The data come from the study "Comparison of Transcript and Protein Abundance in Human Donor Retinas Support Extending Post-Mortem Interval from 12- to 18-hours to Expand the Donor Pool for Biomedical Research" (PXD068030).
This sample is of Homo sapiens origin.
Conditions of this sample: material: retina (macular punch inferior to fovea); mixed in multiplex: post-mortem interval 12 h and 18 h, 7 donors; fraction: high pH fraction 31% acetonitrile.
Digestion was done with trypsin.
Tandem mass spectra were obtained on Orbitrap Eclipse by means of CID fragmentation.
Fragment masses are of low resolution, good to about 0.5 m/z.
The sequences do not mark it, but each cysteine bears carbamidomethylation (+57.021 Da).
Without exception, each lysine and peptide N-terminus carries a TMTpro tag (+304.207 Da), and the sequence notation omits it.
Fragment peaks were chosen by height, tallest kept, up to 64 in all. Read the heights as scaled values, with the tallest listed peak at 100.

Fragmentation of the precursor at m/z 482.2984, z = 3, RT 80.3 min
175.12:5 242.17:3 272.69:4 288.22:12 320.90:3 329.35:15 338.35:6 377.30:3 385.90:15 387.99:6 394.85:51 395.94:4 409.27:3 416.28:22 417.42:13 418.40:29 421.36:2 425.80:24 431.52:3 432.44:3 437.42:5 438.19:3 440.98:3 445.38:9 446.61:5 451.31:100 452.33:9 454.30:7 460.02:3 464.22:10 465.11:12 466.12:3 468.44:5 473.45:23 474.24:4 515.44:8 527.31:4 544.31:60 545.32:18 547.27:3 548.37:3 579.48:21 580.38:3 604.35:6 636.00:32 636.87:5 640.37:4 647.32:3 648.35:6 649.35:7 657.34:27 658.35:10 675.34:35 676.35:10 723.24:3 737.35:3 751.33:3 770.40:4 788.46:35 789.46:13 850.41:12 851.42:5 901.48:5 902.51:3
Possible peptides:
1. EIGALLQQLR - very high
Modified residues: only the fixed ones; Chemical formula: C58[13C]7H114N16[15N]2O18; Precursor error: -0.0 ppm; Intensity explained: 66%; Backbone bonds with an ion: 8 of 9; From protein: CCA tRNA nucleotidyltransferase 1, mitochondrial (TRNT1, Q96Q11); Location: 403-412; Taxon: Homo sapiens; Residues the ladder does not order: E1-I2
Assignments: 175.12 (y1); 272.69 (y4++); 288.22 (y2); 329.35 (y5++); 385.90 (y6++ or b5-H2O++); 394.85 (b5++); 416.28 (y3); 421.36 (y7++); 451.31 (b6++); 515.44 (b7++); 527.31 (y4-NH3); 544.31 (y4); 545.32 (y4 isotope); 547.27 (b2); 579.48 (b8++); 604.35 (b3); 636.00 (b9++); 640.37 (y5-NH3); 657.34 (y5 or b4-H2O); 675.34 (b4); 676.35 (b4 isotope); 788.46 (b5); 789.46 (b5 isotope); 901.48 (b6); 902.51 (b6 isotope)